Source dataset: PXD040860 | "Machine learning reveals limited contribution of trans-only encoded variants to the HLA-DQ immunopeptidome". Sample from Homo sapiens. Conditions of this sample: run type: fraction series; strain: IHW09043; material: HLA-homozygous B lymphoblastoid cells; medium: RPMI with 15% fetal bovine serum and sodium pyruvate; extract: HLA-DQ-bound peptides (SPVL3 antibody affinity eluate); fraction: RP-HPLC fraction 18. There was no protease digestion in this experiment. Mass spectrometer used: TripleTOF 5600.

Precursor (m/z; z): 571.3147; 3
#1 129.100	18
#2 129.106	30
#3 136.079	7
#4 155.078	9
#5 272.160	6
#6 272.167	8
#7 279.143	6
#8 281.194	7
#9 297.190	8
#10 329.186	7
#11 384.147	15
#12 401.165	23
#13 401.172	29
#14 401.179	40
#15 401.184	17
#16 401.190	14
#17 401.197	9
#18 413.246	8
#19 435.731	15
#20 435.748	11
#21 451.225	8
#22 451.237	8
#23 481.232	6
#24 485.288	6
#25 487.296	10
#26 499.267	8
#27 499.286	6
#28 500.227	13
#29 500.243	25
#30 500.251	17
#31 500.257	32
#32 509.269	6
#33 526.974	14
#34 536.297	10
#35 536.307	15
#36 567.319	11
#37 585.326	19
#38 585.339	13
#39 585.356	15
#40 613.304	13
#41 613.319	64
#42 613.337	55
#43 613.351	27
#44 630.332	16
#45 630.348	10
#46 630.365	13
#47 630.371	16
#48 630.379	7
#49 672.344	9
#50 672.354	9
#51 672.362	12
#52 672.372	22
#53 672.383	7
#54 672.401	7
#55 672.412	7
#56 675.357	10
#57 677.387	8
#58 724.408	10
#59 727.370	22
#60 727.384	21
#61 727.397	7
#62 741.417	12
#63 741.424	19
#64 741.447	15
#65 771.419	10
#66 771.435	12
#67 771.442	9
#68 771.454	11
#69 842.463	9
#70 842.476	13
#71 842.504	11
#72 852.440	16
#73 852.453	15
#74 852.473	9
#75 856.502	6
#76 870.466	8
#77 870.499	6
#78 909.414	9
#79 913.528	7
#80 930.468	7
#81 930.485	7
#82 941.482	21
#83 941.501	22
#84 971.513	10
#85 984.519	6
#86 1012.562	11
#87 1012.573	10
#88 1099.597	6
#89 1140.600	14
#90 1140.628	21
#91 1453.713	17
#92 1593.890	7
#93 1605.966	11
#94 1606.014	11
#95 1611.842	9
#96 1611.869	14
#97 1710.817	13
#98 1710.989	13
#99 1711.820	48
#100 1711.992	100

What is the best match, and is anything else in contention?
REDVLKEAVANKGPVS
P(correct): 99%

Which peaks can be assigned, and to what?
* 384.147 = b3-NH3
* 401.179 = b3
* 435.731 = b7++
* 487.296 = y5
* 500.243 = b4
* 585.339 = a5
* 613.337 = b5
* 672.372 = y7
* 677.387 = b12++
* 724.408 = b6-NH3
* 741.424 = b6
* 771.435 = y8
* 842.476 = y9
* 852.453 = b7-H2O
* 870.466 = b7
* 941.501 = b8
* 971.513 = y10
* 1099.597 = y11